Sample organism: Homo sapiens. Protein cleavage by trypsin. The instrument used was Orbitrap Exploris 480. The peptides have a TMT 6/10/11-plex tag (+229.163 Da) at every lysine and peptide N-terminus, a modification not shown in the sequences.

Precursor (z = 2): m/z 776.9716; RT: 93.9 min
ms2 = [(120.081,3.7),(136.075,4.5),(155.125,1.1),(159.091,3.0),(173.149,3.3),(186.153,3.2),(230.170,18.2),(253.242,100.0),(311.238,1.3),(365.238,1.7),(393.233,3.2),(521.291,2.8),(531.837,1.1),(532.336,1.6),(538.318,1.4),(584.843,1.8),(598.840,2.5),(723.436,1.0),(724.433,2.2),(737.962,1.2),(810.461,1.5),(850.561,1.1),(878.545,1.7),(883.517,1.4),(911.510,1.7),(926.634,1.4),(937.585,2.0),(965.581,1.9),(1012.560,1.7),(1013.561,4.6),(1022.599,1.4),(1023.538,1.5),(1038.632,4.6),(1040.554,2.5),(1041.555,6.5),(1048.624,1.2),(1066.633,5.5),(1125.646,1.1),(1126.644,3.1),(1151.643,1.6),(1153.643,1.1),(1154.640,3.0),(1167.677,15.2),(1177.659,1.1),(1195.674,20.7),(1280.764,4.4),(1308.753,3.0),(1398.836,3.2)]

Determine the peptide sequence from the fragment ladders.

Precursor (2+) at m/z 776.9716: neutral mass 1551.929 Da.

b series from the N-terminal end, starting value H+ (1.007):
b1 393.233: +392.226 = Y with the terminal +229.16
b2 521.291: +128.058 = Q
b3 878.545: +357.254 = K(+229.16)
b4 965.581: +87.036 = S
b5 1066.633: +101.052 = T
b6 1195.674: +129.041 = E
b7 1308.753: +113.079 = L/I
What is left from the last b ion to MH+ less water: 226.17 = maybe L/I + L/I

Sequence with mass gaps: YQKSTEL<gap 226.17>. Mass does not tell L from I, so L stands for either.

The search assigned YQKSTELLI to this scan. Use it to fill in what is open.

226.17 Da is LI, whose residues add up to 226.168.
Whole peptide: calculated 1551.928 Da, measured 1551.929.

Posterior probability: 0.99
Fragment ions: 136.075 [imm. Y] | 230.170 [intact tag] | 365.238 [a1] | 393.233 [b1] | 521.291 [b2] | 850.561 [a3] | 878.545 [b3] | 937.585 [a4] | 965.581 [b4] | 1038.632 [a5] | 1048.624 [b5-H2O] | 1066.633 [b5] | 1167.677 [a6] | 1177.659 [b6-H2O] | 1195.674 [b6] | 1280.764 [a7] | 1308.753 [b7]